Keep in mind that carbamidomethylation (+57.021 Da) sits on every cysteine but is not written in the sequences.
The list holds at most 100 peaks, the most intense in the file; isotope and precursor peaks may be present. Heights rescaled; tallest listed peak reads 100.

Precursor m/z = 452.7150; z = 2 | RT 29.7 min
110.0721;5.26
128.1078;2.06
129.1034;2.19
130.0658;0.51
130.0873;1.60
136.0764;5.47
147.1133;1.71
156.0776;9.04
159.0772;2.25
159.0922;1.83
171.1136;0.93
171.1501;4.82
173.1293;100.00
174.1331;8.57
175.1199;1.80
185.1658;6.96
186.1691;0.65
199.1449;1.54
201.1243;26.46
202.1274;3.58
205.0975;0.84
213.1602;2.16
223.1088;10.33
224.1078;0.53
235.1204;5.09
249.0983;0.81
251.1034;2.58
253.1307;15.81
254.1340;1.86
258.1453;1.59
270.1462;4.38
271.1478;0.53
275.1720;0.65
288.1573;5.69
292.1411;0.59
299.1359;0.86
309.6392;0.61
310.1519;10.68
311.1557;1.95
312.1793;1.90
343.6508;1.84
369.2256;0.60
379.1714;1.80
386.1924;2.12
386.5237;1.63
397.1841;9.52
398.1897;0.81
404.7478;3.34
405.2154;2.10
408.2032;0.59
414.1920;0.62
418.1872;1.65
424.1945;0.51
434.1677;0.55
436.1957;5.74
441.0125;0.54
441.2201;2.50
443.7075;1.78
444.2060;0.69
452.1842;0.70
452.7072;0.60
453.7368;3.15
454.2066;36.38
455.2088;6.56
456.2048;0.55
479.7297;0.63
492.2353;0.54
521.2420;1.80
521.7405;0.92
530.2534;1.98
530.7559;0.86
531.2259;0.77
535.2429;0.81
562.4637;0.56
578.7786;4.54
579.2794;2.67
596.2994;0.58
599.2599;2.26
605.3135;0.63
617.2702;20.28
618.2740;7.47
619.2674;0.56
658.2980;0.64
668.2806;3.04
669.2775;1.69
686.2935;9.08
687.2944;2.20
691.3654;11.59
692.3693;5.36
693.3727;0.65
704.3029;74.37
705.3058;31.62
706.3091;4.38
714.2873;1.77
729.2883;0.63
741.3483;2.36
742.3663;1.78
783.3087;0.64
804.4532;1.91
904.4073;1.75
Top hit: SLSYGSGPH 0.99
Modified residues: none | Molecular formula: C39H57N11O14 | Mass error: +7.5 ppm | Intensity explained: 72% | Bond coverage: 6 of 8 | Protein: RCC1 and BTB domain-containing protein 1 (RCBTB1, Q8NDN9) | Species: Homo sapiens | Measured neutral mass: 903.415 Da | Stretches of unproven order: S1-L2, Y4-G5
Matched peaks:
156.08 → y1
253.13 → y2
310.15 → y3
397.18 → y4
617.27 → y6
704.30 → y7
201.12 → b2
288.16 → b3
235.12 → y2-H2O
292.14 → y3-H2O
379.17 → y4-H2O
436.20 → y5-H2O
599.26 → y6-H2O
686.29 → y7-H2O
343.65 → y7-H2O++
270.15 → b3-H2O
173.13 → a2
443.71 → p-H2O++
223.11 → SY-CO internal
251.10 → SY internal
299.14 → GSGP internal
110.07 → imm(H)
136.08 → imm(Y)
174.13 → a2 M+1
202.13 → b2 M+1
254.13 → y2 M+1
271.15 → b3-H2O M+1
311.16 → y3 M+1
398.19 → y4 M+1
444.21 → p-H2O++ M+1
618.27 → y6 M+1
687.29 → y7-H2O M+1
705.31 → y7 M+1
706.31 → y7 M+2

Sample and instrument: The biological material was derived from Homo sapiens. Which fragmentation method? HCD.